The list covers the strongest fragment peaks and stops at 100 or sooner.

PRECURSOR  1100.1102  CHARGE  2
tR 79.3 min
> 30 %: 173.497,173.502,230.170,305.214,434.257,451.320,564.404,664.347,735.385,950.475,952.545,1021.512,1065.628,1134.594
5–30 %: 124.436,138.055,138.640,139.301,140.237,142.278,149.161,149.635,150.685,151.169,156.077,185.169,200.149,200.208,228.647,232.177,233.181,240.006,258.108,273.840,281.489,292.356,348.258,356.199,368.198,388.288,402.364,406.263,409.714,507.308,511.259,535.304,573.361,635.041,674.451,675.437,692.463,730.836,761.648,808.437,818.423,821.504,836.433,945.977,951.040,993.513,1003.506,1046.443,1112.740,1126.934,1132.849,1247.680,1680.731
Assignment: (tmtpro)-ETEATNAILMEQIK(tmtpro)
Match confidence: 99%
Alternatives: none
Elemental formula: C83[13C]14H165N19[15N]4O31S
Monoisotopic mass: 2198.2114 Da
Precursor mass error: -2.5 ppm
Bond coverage: 13 of 13
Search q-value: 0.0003
Taxon: Rattus norvegicus
Fragment ions: 258.11 is int. EQ; 305.21 is intact tag; 406.26 is a1; 434.26 is b1; 451.32 is y1; 507.31 is a2; 535.30 is b2; 564.40 is y2; 664.35 is b3; 674.45 is y3-18; 675.44 is y3-17; 692.46 is y3; 735.39 is b4; 808.44 is a5; 818.42 is b5-18; 821.50 is y4; 836.43 is b5; 950.48 is b6; 952.55 is y5; 993.51 is a7; 1003.51 is b7-18; 1021.51 is b7; 1065.63 is y6; 1134.59 is b8; 1247.68 is b9

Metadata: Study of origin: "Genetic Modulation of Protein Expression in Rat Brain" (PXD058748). The sample under study is from Rattus norvegicus. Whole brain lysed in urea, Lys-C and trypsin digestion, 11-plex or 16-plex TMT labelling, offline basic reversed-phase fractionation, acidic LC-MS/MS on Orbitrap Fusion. Conditions of this sample: material: whole brain. The peptides come from proteins digested with trypsin. The peptide ions were fragmented by HCD; the mass spectrometer was Orbitrap Fusion.